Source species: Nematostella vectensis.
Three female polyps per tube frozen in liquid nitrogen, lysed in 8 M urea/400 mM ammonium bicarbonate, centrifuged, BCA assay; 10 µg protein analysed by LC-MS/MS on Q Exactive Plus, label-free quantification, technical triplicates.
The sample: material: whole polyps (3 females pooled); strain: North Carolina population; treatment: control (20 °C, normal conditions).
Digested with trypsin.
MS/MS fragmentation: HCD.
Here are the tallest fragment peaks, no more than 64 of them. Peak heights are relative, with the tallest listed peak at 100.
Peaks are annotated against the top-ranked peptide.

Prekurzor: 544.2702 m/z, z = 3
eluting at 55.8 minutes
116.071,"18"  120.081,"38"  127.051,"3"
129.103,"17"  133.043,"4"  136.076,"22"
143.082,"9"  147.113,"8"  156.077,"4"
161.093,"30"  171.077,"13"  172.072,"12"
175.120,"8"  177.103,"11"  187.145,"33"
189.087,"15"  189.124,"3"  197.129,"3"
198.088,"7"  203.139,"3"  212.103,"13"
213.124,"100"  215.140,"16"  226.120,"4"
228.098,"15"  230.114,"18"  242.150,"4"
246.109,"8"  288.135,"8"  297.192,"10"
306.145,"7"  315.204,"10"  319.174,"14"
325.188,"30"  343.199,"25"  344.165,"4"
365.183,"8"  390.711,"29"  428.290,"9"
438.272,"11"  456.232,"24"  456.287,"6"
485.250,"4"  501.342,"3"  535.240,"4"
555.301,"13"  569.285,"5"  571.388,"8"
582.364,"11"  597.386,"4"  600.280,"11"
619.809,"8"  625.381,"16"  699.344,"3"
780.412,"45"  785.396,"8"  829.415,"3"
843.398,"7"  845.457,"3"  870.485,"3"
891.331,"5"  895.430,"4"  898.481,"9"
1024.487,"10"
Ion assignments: 120.081 = Imm-F, 161.093 = a2+, 171.077 = b2-H2O+, 175.120 = y1+, 189.087 = b2+, 228.098 = b3-H2O+, 246.109 = b3+, 288.135 = int. GFT-H2O, 306.145 = int. GFT, 319.174 = y3+, 325.188 = int. PQV, 390.711 = y7++, 456.232 = y4+, 555.301 = y5+, 569.285 = y10++, 619.809 = y11++, 780.412 = y7+, 895.430 = y8+, 1024.487 = y9+
Best candidate: TSGFTLEDPQVHSGR
Estimated confidence: firm, 99%
Runners-up: none close
Modifications: none
Formula: C69H107N21O25
Intensity explained: 39%
Backbone bonds with an ion: 11 of 14
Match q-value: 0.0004
Protein: Histidine kinase/HSP90-like ATPase domain-containing protein (NEMVEDRAFT_v1g178640, A7RJ66)
Protein positions: 667-681
Species: Nematostella vectensis
Cleavage: one end was not made by the enzyme
Order taken from the database: T1-S2, P9-Q10, S13-G14